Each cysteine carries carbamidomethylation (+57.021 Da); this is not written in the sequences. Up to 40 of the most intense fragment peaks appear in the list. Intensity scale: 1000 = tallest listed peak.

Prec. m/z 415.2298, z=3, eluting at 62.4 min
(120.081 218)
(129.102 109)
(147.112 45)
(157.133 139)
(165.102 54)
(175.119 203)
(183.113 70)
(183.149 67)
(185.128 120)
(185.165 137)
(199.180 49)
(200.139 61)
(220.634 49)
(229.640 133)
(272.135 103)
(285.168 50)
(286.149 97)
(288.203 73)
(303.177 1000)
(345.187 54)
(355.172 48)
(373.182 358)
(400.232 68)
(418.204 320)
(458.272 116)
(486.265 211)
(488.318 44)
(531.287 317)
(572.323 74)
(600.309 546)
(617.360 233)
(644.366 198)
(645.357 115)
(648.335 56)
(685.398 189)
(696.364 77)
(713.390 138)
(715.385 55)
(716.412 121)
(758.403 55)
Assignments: {"y1": 175.119, "b2": 272.135, "y2-H2O": 285.168, "y2-NH3": 286.149, "y2": 303.177, "a3": 345.187, "b3-H2O": 355.172, "b3": 373.182, "y3": 418.204, "a4": 458.272, "b4": 486.265, "y4": 531.287, "b5": 600.309, "y5": 644.366, "a6": 685.398, "b6-NH3": 696.364, "b6": 713.390}
Call: RDTINLLDQR
Conf.: near certain, 99%
Mods: none; Precursor mass error: -0.4 ppm; Matched intensity: 65%; Bonds covered: 8 of 9; Precursor neutral mass: 1242.668 Da; Residues the ladder does not order: R1-D2

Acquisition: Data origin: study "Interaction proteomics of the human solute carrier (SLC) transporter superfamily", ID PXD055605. Sample from Homo sapiens. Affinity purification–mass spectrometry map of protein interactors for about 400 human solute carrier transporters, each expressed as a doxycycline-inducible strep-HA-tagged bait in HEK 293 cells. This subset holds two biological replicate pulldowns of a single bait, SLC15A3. The sample: strain: HEK 293 Jump In T-REx; material: cells; genotype: overexpression of strep-HA-tagged SLC15A3; treatment: doxycycline induction; dose: 1 µg/mL doxycycline; time: 24 h induction; medium: high-glucose DMEM with 10% FBS; extract: StrepTactin affinity purification. Enzymatic digestion was performed using trypsin. Instrument: Q Exactive, HCD.